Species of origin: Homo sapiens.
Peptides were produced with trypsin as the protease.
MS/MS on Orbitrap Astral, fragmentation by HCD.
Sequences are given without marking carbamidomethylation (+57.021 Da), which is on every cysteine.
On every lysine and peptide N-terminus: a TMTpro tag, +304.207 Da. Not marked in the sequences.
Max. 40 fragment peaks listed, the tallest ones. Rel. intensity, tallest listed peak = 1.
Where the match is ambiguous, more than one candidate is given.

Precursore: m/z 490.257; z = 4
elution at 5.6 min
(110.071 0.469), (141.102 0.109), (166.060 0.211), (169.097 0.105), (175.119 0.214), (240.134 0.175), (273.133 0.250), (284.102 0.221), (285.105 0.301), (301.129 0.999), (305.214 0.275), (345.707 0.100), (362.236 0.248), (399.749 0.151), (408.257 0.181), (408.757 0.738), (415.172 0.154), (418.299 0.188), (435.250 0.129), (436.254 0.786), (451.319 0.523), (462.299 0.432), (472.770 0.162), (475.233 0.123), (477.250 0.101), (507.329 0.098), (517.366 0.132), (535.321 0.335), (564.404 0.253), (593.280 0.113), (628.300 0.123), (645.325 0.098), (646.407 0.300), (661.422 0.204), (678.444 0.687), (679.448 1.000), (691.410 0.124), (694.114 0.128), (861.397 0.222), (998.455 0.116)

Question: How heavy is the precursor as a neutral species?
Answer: The m/z less the proton mass (1.00728), all multiplied by 4, is 1956.999 Da.

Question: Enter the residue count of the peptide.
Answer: The peptide has 14 residues.

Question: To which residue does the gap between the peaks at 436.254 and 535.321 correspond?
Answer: gap=99.067; residue=valine (V); residue mass=99.068

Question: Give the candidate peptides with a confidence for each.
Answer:
1. MVPAAVSHSEFWHR: very strong

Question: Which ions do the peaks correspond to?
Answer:
110.071  immonium H
175.119  y(1)
240.134  internal PAA
305.214  intact tag
408.257  a(1)
436.254  b(1)
475.233  y(12)+++
507.329  a(2)
535.321  b(2)
628.300  y(10)++
645.325  y(4)
861.397  y(6)
998.455  y(7)

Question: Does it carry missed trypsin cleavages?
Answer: Missed sites: 0.

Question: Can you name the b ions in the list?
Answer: b1 and b2.